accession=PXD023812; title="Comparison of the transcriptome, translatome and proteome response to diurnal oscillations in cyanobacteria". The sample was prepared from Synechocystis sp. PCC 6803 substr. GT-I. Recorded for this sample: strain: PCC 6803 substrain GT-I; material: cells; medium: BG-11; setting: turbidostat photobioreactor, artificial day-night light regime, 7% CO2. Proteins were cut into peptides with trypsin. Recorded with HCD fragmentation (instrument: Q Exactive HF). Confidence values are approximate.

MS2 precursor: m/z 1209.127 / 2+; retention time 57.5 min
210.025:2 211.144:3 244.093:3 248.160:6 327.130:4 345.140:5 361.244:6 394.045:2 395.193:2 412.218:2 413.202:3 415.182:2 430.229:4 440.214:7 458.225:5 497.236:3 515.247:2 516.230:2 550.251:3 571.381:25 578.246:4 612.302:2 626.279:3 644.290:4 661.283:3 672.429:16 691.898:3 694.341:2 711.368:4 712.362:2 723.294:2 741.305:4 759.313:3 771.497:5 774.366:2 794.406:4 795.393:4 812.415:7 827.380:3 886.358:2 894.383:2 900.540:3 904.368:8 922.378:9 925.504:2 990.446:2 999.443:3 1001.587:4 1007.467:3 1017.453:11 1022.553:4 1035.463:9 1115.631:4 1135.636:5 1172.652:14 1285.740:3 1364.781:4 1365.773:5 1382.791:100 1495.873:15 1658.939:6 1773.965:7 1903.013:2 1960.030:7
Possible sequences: {"GGETLGEDYLPLGNTEVTPIITK": "99%"}
Calculated mass: 2416.2373 Da; Matched intensity: 83%; Cleavages seen: 18 of 22; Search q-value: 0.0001; Protein: Negative aliphatic amidase regulator (amiC, P74390); Position in protein: 216-238; Organism: Synechocystis sp.; Stretches of unproven order: G1-E3, P19-I20, T22-K23
What each peak is: 248.16 -> y2, 361.24 -> y3, 571.38 -> y5, 672.43 -> y6, 771.50 -> y7, 900.54 -> y8, 1001.59 -> y9, 1115.63 -> y10, 1172.65 -> y11, 1285.74 -> y12, 1382.79 -> y13, 691.90 -> y13++, 1495.87 -> y14, 1658.94 -> y15, 1773.97 -> y16, 1903.01 -> y17, 1960.03 -> y18, 244.09 -> b3, 345.14 -> b4, 458.23 -> b5, 515.25 -> b6, 644.29 -> b7, 759.31 -> b8, 922.38 -> b9, 1035.46 -> b10, 1364.78 -> y13-H2O, 1365.77 -> y13-NH3, 327.13 -> b4-H2O, 440.21 -> b5-H2O, 497.24 -> b6-H2O, 626.28 -> b7-H2O, 741.31 -> b8-H2O, 904.37 -> b9-H2O, 1017.45 -> b10-H2O, 430.23 -> a5, 894.38 -> a9, 1007.47 -> a10, 211.14 -> int. LP, 415.18 -> int. LGED, 612.30 -> int. PLGNTE